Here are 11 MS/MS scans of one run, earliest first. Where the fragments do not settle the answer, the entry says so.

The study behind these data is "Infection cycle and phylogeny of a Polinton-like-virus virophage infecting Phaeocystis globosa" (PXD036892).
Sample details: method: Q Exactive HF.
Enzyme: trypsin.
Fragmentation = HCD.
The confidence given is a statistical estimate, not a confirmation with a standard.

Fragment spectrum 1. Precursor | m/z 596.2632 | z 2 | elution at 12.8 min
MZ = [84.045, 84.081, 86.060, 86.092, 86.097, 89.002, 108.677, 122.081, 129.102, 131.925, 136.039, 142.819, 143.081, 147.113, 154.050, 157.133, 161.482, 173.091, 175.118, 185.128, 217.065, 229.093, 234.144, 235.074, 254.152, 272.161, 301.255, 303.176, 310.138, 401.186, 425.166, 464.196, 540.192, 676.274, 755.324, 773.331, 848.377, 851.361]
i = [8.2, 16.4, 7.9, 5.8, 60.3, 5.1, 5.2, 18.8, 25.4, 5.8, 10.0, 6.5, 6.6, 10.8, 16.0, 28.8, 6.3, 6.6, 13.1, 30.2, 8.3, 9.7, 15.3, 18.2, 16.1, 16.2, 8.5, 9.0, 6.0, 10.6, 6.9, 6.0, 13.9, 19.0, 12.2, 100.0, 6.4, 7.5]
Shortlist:
  IASM(ox)PPDDDSK [95%]
Precursor mass error: -0.6 ppm | Order taken from the database: I1-A2, P6-D7
Ion assignments:
y1	147.113
y2	234.144
y4	464.196
y6	676.274
y7	773.331
b2	185.128
b3	272.161
y1-H2O	129.102
y7-H2O	755.324
b3-H2O	254.152
b4-H2O	401.186
a2	157.133
SM(ox)-H2O internal	217.065
SM(ox) internal	235.074
PPD internal	310.138
PPDD internal	425.166
PPDDD internal	540.192
imm K-NH3	84.081
imm L/I	86.097

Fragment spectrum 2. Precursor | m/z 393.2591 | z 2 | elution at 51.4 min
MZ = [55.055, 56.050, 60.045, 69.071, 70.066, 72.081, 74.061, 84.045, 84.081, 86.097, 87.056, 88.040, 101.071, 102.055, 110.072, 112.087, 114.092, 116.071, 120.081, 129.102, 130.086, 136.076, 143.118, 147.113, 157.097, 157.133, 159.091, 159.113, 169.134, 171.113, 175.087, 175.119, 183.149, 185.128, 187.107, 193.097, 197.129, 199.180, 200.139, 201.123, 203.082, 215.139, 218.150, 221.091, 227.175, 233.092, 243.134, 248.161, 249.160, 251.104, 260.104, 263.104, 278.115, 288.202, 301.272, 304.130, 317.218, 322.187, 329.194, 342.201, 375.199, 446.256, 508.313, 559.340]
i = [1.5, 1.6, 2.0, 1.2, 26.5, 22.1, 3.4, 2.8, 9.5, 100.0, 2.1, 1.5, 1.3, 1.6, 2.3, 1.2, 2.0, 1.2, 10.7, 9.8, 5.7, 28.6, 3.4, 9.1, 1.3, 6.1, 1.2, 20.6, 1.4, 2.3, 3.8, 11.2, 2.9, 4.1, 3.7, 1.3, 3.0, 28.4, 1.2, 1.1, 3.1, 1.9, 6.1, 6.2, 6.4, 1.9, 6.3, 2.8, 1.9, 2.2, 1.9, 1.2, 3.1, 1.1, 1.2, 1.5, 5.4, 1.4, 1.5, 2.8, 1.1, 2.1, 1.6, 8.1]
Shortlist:
  LILEVAK [85%]
Precursor mass error: -2.8 ppm | Order taken from the database: none
Ion assignments:
y1	147.113
y2	218.150
y3	317.218
y4	446.256
y5	559.340
b2	227.175
y1-H2O	129.102
y1-NH3	130.086
y2-H2O	200.139
y2-NH3	201.123
a2	199.180
VA-CO internal	143.118
VA internal	171.113
LE-CO internal	215.139
LE internal	243.134
LEV internal	342.201
imm V	72.081
imm E-H2O	84.045
imm K-NH3	84.081
imm L/I	86.097
imm E	102.055

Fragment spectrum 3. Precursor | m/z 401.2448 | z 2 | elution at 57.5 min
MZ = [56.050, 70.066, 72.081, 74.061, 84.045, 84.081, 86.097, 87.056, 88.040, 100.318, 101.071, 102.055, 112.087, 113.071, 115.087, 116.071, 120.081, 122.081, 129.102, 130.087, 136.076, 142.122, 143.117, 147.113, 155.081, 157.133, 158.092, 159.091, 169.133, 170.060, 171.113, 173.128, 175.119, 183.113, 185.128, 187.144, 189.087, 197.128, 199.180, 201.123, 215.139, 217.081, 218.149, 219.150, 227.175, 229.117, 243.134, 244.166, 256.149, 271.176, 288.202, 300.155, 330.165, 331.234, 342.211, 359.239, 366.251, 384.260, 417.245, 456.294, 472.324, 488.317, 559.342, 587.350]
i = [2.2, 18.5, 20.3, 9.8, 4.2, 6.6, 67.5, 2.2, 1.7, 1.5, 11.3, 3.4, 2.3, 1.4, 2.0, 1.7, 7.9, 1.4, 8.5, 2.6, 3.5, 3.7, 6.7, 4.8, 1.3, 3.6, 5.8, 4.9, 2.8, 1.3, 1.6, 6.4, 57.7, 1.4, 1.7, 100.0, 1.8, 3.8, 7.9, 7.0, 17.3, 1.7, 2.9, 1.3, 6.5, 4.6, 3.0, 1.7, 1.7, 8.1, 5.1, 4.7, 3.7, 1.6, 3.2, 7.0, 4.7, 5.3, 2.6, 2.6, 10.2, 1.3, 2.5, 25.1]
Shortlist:
  TDLLAIR [65%]
Ion assignments:
y1	175.119
y2	288.202
y3	359.239
y4	472.324
b2	217.081
b3	330.165
y1-NH3	158.092
y2-NH3	271.176
y3-NH3	342.211
a1	74.061
a2	189.087
imm L/I	86.097
imm D	88.040
imm R-NH3	112.087

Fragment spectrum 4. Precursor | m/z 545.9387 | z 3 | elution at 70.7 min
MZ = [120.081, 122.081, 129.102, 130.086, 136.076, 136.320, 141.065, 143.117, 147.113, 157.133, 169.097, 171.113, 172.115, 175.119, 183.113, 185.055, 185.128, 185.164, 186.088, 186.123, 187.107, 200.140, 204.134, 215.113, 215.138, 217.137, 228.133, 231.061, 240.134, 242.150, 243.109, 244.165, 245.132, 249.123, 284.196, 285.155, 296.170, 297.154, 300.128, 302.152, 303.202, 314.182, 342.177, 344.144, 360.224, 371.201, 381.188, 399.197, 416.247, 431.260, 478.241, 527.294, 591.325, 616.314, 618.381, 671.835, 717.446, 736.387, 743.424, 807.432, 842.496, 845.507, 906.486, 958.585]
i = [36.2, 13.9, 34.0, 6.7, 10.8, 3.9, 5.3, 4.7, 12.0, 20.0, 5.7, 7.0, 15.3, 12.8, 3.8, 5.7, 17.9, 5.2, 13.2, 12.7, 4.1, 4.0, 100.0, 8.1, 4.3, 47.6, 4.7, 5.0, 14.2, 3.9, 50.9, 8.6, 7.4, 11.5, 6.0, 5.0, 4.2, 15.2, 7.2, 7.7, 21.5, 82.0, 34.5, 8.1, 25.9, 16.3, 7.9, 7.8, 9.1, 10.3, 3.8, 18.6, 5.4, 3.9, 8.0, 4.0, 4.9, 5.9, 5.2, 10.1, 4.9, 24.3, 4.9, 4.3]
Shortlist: no peptide assigned

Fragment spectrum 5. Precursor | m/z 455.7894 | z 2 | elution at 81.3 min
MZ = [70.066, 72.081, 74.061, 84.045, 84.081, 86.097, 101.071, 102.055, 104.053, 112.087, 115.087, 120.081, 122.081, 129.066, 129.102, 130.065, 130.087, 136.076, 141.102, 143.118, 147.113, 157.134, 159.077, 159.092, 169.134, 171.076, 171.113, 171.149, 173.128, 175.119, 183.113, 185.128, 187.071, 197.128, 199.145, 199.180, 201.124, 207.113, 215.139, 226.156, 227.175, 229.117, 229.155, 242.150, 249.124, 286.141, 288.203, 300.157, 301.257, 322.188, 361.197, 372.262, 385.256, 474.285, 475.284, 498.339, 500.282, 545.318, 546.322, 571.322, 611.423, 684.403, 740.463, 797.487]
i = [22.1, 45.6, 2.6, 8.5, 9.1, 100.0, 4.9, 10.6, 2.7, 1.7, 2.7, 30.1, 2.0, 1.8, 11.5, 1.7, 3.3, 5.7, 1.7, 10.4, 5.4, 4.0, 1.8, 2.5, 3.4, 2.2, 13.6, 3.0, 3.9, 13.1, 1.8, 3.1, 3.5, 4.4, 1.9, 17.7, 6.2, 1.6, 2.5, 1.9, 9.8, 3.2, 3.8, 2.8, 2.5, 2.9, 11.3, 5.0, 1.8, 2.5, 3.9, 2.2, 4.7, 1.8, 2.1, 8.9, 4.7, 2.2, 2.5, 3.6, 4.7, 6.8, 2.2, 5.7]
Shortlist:
  LLLAPDLR [55%]
  LIEPGLLR [30%]
Different peptides fit this precursor.
Ion assignments, taking the likeliest candidate:
y1	175.119
y2	288.203
y4	500.282
y5	571.322
y6	684.403
y7	797.487
b2	227.175
a2	199.180
LA-CO internal	157.134
LA internal	185.128
DL-CO internal	201.124
DL internal	229.117
imm P	70.066
imm L/I	86.097
imm R-NH3	112.087

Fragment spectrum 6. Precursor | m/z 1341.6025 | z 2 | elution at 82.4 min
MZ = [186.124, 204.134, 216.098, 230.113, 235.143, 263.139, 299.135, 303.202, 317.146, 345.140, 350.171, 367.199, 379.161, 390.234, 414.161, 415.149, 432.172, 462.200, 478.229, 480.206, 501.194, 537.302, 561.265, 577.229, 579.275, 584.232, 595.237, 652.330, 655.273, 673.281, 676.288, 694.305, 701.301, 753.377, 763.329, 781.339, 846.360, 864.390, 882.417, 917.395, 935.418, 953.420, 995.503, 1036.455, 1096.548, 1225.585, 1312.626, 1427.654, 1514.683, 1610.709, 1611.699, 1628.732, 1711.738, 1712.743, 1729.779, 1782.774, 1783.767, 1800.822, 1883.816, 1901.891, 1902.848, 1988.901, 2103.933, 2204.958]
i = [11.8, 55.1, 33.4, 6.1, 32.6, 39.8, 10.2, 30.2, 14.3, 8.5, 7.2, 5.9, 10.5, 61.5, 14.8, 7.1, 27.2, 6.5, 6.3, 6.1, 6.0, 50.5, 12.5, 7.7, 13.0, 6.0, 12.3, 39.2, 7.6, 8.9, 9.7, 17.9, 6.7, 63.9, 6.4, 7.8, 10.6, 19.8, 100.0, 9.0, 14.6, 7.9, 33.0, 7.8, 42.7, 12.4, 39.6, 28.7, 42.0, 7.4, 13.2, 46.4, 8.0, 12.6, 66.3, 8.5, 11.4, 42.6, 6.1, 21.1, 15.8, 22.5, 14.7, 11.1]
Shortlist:
  VYSQTDSTATNSDSETIETDFSVGK [99%]
Precursor mass error: +2.9 ppm | Order taken from the database: V1-Y2, G24-K25
Ion assignments:
y2	204.134
y3	303.202
y4	390.234
y5	537.302
y6	652.330
y7	753.377
y8	882.417
y9	995.503
y10	1096.548
y11	1225.585
y12	1312.626
y13	1427.654
y14	1514.683
y15	1628.732
y16	1729.779
y17	1800.822
y19	1988.901
y20	2103.933
y21	2204.958
b2	263.139
b3	350.171
b4	478.229
b5	579.275
b6	694.305
b7	781.339
b9	953.420
y2-H2O	186.124
y15-H2O	1610.709
y15-NH3	1611.699
y16-NH3	1712.743
b5-H2O	561.265
b6-H2O	676.288
b7-H2O	763.329
b9-H2O	935.418
b10-H2O	1036.455
b17-H2O	1782.774
b17-NH3	1783.767
a2	235.143
SQ internal	216.098
QT internal	230.113
SQT-H2O internal	299.135
SQT internal	317.146
QTD internal	345.140
YSQ internal	379.161
SQTD internal	432.172
YSQT internal	480.206

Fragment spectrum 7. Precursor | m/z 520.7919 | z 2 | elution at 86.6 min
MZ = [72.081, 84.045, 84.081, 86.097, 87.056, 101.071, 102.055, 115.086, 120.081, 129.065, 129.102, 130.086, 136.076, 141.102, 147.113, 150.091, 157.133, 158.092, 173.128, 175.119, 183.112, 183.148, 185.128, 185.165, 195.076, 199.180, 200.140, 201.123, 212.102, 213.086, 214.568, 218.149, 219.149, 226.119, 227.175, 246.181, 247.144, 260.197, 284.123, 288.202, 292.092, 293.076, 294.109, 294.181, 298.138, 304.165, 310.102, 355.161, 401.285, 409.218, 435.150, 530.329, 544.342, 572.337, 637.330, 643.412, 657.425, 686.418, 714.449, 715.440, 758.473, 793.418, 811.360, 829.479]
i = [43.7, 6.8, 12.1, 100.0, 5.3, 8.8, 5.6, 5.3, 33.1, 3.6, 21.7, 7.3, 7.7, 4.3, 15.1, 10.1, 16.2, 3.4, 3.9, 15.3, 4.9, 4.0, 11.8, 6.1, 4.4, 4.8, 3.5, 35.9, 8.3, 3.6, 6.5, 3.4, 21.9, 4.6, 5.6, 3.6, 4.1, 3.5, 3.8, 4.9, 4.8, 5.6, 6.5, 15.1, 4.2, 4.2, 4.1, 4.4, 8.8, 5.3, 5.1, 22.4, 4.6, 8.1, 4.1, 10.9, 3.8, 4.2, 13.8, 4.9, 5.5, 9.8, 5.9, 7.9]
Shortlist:
  NPDALELLR [98%]
Precursor mass error: +2.9 ppm | Order taken from the database: N1-P2
Ion assignments:
y1	175.119
y2	288.202
y3	401.285
y4	530.329
y5	643.412
y6	714.449
y7	829.479
b2	212.102
y1-NH3	158.092
b2-NH3	195.076
b3-NH3	310.102
a1	87.056
PDA internal	284.123
imm E-H2O	84.045
imm L/I	86.097
imm E	102.055

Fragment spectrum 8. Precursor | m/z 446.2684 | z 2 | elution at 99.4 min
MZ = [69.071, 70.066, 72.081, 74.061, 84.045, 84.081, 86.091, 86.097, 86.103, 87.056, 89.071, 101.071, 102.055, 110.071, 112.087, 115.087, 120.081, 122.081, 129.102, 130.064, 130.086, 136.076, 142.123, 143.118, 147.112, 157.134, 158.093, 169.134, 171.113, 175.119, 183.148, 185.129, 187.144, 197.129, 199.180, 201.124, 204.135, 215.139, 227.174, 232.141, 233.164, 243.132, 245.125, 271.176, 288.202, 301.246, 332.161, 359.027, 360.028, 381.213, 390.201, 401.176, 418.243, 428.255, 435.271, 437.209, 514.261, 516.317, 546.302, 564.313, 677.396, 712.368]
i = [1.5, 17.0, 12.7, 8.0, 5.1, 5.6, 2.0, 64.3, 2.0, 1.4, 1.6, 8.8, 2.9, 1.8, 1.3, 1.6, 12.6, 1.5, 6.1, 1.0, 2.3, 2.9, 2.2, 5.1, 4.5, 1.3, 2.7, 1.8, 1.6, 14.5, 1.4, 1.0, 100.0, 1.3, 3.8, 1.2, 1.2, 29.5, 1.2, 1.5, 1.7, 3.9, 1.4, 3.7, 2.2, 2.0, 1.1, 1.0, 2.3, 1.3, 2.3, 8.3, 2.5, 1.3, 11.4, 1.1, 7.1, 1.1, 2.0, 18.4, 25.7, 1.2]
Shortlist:
  TLIEFLR [90%]
Precursor mass error: -0.3 ppm | Order taken from the database: T1-L2
Ion assignments:
y1	175.119
y2	288.202
y3	435.271
y4	564.313
y5	677.396
b2	215.139
y1-NH3	158.093
y2-NH3	271.176
y3-NH3	418.243
y4-H2O	546.302
b2-H2O	197.129
a1	74.061
a2	187.144
LI-CO internal	199.180
LI internal	227.174
IE internal	243.132
IEF internal	390.201
imm E-H2O	84.045
imm L/I	86.097
imm E	102.055
imm R-NH3	112.087
imm F	120.081

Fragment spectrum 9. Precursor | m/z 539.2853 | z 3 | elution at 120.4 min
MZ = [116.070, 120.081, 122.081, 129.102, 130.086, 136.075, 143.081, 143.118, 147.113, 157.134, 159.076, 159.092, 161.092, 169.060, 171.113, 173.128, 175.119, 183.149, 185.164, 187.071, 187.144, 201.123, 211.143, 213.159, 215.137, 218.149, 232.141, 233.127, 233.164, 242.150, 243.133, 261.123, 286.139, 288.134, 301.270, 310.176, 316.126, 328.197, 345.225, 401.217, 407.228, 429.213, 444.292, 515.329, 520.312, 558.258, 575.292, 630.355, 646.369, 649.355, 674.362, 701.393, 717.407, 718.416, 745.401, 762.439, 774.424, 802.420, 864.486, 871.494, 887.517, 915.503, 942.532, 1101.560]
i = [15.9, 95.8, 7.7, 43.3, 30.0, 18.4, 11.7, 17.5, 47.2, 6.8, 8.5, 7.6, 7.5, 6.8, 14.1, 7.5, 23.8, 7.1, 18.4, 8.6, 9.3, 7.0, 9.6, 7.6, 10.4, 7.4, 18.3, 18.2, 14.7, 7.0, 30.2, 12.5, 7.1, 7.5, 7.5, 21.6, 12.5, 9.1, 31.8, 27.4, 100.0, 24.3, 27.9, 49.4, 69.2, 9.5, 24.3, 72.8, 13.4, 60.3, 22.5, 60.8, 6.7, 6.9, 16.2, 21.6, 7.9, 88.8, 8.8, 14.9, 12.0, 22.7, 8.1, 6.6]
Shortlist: no reliable match

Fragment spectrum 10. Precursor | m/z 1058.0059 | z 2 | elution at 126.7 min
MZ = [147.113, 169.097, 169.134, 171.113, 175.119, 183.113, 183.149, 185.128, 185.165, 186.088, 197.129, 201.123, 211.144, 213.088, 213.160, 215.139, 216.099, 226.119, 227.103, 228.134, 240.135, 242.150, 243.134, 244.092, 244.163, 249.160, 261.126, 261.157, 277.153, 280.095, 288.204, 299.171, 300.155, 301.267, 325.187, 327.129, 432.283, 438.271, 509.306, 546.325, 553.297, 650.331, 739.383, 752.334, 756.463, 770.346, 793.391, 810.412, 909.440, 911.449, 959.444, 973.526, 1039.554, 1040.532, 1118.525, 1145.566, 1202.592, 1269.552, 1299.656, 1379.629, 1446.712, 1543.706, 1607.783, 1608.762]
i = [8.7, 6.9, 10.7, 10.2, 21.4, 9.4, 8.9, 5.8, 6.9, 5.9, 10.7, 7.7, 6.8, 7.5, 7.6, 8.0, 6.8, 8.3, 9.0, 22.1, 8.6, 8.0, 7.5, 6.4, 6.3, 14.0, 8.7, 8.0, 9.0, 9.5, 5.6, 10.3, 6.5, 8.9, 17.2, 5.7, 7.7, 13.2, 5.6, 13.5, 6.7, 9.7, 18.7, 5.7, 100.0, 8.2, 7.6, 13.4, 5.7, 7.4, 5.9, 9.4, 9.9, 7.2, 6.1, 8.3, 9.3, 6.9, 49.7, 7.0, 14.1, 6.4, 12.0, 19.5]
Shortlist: no peptide assigned

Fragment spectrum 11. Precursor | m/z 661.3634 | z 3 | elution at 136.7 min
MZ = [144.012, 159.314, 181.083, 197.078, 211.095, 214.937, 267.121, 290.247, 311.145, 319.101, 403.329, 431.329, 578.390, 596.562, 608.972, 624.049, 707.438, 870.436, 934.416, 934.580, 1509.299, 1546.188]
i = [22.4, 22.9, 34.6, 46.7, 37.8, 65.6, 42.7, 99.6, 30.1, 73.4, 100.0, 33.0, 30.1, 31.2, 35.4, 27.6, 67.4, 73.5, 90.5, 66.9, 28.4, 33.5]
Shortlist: no confident match